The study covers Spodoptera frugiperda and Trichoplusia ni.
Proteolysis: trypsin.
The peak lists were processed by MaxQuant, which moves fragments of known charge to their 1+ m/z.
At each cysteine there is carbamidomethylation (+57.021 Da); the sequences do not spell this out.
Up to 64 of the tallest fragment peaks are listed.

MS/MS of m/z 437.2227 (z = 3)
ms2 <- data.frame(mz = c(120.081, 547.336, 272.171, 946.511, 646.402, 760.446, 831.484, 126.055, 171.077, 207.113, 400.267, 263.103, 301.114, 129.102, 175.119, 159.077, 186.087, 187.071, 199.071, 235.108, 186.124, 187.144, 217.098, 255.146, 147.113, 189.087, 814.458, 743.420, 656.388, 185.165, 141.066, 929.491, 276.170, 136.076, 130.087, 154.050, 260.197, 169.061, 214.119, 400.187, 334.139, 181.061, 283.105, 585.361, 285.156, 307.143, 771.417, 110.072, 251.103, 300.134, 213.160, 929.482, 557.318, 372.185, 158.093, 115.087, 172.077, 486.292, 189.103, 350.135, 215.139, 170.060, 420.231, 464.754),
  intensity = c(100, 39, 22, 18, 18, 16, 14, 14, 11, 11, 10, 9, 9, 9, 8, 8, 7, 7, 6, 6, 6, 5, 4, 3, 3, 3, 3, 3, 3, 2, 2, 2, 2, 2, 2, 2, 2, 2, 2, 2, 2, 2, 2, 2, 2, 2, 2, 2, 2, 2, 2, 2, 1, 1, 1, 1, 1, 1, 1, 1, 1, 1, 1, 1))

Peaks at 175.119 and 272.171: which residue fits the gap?
The spacing of 97.052 matches proline (P), whose residue mass is 97.053.

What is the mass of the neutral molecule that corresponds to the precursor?
The value is 1308.646 Da, the product of (m/z − 1.00728) and 3.

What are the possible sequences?
ESFDANVFKPR (confidence 0.99)

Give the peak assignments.
ion	m/z
y(1)	175.119
y(2)	272.171
y(3)	400.267
y(4)	547.336
y(5)	646.402
y(6)	760.446
y(7)	831.484
y(8)	946.511
y(1)-NH3	158.093
y(2)-NH3	255.146
y(6)-NH3	743.420
y(7)-NH3	814.458
y(8)-NH3	929.482
y(8)-H2O++	464.754
b(2)-H2O	199.071
a(2)	189.087
int. DA-CO	159.077
int. AN	186.087
int. NV-CO	186.124
int. DA	187.071
int. SF-CO	207.113
int. NV	214.119
int. SF-H2O	217.098
int. SF	235.108
int. FD	263.103
int. FK	276.170
int. ANV	285.156
int. DAN	301.114
int. FDA	334.139
int. SFD	350.135
imm F	120.081

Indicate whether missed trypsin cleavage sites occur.
None present.